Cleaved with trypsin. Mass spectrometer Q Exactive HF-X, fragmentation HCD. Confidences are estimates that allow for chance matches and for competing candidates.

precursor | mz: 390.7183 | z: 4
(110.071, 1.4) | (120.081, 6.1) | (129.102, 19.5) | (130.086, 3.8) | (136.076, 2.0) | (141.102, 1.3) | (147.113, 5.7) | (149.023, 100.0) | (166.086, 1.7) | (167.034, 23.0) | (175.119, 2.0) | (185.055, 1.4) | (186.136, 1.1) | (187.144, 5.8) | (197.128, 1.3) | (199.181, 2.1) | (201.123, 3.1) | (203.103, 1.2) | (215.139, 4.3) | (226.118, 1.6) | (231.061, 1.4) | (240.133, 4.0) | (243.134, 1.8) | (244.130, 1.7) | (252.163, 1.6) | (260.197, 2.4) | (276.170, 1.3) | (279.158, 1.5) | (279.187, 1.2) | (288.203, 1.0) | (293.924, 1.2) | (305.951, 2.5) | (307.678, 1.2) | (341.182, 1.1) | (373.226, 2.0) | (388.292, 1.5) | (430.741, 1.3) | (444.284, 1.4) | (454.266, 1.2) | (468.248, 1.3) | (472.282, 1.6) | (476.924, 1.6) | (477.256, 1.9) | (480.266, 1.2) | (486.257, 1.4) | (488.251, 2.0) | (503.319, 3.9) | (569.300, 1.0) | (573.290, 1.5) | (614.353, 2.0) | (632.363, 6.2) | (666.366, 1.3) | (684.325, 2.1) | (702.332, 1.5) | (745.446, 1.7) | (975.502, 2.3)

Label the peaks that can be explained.
147.113 (y1 +K), 260.197 (y2 +L), 388.292 (y3 +K), 503.319 (y4 +D), 252.163 (y4++), 632.363 (y5 +E), 745.446 (y6 +L), 373.226 (y6++), 430.741 (y7++ +D), 975.502 (y8 +D), 488.251 (y8++), 243.134 (b2 +LE), 129.102 (y1-H2O), 130.086 (y1-NH3), 186.136 (y3-NH3++), 614.353 (y5-H2O), 307.678 (y5-H2O++), 454.266 (b4-H2O), 215.139 (a2)

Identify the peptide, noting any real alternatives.
LEKTIDDLEDKLK
Probability: 99%